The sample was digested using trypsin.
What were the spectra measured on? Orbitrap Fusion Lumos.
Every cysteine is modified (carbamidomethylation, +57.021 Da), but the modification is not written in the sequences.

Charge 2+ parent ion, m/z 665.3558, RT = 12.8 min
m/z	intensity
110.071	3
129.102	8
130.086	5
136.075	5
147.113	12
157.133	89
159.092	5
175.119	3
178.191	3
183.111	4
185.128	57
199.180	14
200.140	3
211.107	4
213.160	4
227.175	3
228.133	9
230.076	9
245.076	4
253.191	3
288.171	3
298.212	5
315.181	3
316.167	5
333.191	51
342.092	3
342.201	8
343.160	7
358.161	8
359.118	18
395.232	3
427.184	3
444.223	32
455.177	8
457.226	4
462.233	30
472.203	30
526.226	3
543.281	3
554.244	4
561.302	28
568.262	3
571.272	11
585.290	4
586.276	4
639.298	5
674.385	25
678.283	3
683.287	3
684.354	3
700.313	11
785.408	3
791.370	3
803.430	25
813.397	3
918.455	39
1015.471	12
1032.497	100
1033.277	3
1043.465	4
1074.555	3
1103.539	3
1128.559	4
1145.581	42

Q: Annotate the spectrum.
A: 1032.497 = y8 | 157.133 = a2 | 185.128 = b2 | 333.191 = y2 | 1145.581 = y9 | 918.455 = y7 | 444.223 = y3-H2O | 472.203 = int. INDE | 462.233 = y3 | 561.302 = y4 | 803.430 = y6 | 674.385 = y5 | 359.118 = int. NDE | 199.180 = int. LI-CO | 147.113 = y1 | 1015.471 = y8-NH3 | 230.076 = int. ND | 228.133 = int. IN | 342.201 = int. ELV | 129.102 = y1-H2O | 358.161 = int. DEL | 343.160 = int. IND | 130.086 = y1-NH3 | 159.092 = Imm-W | 298.212 = b3 | 639.298 = b6-NH3 | 316.167 = y2-NH3 | 1128.559 = y9-NH3 | 213.160 = int. LV | 245.076 = int. DE | 457.226 = int. DELV | 315.181 = y2-H2O | 200.140 = int. IN-CO | 395.232 = b4-NH3 | 227.175 = int. LI

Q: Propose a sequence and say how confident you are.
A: ALINDELVEWK
Conf.: confident